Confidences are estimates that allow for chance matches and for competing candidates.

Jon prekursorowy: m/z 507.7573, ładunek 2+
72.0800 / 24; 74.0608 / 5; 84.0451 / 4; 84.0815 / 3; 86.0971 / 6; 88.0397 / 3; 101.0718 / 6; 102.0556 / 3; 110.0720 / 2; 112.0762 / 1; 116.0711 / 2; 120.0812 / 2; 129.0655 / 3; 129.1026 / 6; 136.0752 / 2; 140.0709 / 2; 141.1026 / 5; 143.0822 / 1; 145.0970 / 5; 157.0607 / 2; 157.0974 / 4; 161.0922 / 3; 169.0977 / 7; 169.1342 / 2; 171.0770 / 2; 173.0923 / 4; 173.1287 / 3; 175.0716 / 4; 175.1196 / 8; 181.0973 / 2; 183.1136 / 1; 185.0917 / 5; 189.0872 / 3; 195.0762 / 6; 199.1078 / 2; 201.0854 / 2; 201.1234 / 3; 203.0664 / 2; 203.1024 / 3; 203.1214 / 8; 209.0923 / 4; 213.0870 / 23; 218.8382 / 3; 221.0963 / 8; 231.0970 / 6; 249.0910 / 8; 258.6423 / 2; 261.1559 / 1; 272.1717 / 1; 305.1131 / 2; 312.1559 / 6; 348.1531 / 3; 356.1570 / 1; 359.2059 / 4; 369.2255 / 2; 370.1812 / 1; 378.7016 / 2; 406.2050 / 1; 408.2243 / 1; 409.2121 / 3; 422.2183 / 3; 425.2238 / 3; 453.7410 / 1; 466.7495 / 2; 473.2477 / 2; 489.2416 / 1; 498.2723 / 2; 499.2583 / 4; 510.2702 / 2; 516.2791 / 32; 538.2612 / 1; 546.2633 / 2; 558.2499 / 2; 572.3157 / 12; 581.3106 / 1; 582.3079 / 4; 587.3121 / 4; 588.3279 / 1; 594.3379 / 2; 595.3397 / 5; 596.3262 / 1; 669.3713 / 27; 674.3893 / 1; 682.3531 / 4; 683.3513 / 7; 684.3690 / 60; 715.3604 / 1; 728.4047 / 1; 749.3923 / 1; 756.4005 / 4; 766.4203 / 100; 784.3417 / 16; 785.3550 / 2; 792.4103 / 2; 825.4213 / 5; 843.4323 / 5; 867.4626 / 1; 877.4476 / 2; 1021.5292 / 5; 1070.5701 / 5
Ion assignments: 766.4203 = y7, 669.3713 = y6, 72.0800 = imm V, 572.3157 = y5, 221.0963 = a2, 175.1196 = y1, 249.0910 = b2, 185.0917 = b2-CH4SO, 74.0608 = imm T, 359.2059 = y3, 473.2477 = y4, 749.3923 = y7-NH3, 867.4626 = y8, 408.2243 = int. PPVN
Assignment: M(+15.99)TPPVNPSR
P(correct): 99%
Mods: oxidation on M1
Calculated mass: 1013.4964 Da
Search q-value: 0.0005
From protein: Calnexin (CANX, P27824)
Position in protein: 266-274
Protein's organism: Homo sapiens
Order not fixed by the main ion series: P7-S8

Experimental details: Organism of origin: Homo sapiens. Sample details: extract: MHC class I immunoprecipitated peptides. Measurement was carried out with no protease digestion. The spectra were recorded on orbitrap.